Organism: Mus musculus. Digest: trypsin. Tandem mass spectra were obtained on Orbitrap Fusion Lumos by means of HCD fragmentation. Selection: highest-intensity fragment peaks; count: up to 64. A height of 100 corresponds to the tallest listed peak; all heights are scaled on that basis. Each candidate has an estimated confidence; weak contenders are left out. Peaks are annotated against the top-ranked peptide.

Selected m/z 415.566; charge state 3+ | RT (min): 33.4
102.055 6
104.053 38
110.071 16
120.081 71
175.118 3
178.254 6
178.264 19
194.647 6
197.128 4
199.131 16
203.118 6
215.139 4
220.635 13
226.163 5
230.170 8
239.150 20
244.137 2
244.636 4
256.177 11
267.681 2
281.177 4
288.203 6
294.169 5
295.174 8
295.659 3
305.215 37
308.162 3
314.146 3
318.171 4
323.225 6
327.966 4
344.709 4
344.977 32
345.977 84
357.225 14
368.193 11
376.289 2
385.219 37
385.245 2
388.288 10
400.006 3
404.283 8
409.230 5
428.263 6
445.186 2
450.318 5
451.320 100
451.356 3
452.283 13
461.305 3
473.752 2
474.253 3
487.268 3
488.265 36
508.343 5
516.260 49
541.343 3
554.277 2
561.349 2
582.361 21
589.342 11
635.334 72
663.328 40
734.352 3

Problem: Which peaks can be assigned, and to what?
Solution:
m/z 451.32: y1+
m/z 226.16: y1++
m/z 582.36: y2+
m/z 256.18: b2+
m/z 385.22: b3+
m/z 516.26: b4+
m/z 663.33: b5+
m/z 239.15: b2-NH3+
m/z 120.08: b2-NH3++
m/z 368.19: b3-NH3+
m/z 357.23: a3+
m/z 488.27: a4+
m/z 635.33: a5+
m/z 102.06: imm(E)
m/z 104.05: imm(M)
m/z 305.22: intact tag

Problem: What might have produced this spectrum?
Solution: VREMFMK[+304.2071]
Confidence in the match: fairly high
Close rivals: none

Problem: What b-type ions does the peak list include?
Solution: b2, b3, b4 and b5.

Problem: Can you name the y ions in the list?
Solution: y1 and y2.

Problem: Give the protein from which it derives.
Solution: NADH dehydrogenase [ubiquinone] 1 alpha subcomplex subunit 6 (Ndufa6, Q9CQZ5), residues 66 to 72.